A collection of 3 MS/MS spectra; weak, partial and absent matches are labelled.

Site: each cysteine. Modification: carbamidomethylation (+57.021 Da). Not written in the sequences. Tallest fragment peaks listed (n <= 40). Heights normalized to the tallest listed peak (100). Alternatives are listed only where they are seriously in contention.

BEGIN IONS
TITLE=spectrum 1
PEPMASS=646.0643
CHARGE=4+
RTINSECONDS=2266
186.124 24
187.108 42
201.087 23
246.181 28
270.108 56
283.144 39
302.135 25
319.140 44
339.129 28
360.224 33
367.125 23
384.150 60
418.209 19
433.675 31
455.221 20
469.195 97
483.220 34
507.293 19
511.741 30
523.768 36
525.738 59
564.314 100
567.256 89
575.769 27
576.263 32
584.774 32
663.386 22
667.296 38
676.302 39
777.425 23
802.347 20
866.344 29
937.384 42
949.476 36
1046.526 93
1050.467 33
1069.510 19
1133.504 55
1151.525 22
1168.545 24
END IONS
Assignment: FVEMHHEALQEALPGDNVGFNVK [fairly confident]
Precursor mass error: -5.8 ppm | Precursor neutral mass: 2580.228 Da
Annotated peaks: 246.181 -> y2, 360.224 -> y3, 507.293 -> y4, 564.314 -> y5, 663.386 -> y6, 777.425 -> y7, 949.476 -> y9, 1046.526 -> y10, 523.768 -> y10²⁺, 1168.545 -> b21²⁺, 270.108 -> internal PGD, 319.140 -> internal GFN, 384.150 -> internal PGDN, 418.209 -> internal NVGF, 483.220 -> internal PGDNV

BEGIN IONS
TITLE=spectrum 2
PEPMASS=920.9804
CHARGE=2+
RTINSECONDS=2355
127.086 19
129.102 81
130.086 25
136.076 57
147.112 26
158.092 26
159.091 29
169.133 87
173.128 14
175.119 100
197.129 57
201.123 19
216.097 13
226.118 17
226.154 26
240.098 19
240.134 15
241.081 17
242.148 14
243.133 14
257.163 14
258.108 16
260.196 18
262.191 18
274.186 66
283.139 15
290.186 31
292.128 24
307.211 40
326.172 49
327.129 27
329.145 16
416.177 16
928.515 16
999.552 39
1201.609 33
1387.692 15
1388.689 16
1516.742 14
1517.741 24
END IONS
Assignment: KPVEWSDAAAIQAAEVR [confident]
Precursor mass error: -0.9 ppm | Precursor neutral mass: 1839.946 Da
Annotated peaks: 175.119 -> y1, 274.186 -> y2, 928.515 -> y9, 999.552 -> y10, 1201.609 -> y12, 1387.692 -> y13, 1516.742 -> y14, 226.154 -> b2, 158.092 -> y1-NH3, 257.163 -> y2-NH3, 307.211 -> b3-H2O, 258.108 -> internal DAA, 326.172 -> internal PVE, 329.145 -> internal DAAA, 159.091 -> Imm-W, 1388.689 -> y13 13C, 1517.741 -> y14 13C

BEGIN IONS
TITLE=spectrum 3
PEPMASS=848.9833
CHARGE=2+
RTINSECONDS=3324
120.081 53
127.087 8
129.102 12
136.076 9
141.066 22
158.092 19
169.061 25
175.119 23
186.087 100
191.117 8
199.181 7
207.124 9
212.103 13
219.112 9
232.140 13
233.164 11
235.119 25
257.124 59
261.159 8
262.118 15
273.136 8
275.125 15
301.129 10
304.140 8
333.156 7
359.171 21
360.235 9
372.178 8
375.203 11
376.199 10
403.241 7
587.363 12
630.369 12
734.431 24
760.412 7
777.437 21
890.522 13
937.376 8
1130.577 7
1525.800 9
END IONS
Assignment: LVAGLLGVESGQDAVLR [tentative]
Precursor neutral mass: 1695.952 Da
Annotated peaks: 175.119 -> y1, 1130.577 -> y11, 158.092 -> y1-NH3

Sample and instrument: The digest was prepared with trypsin. Fragmentation was done with HCD.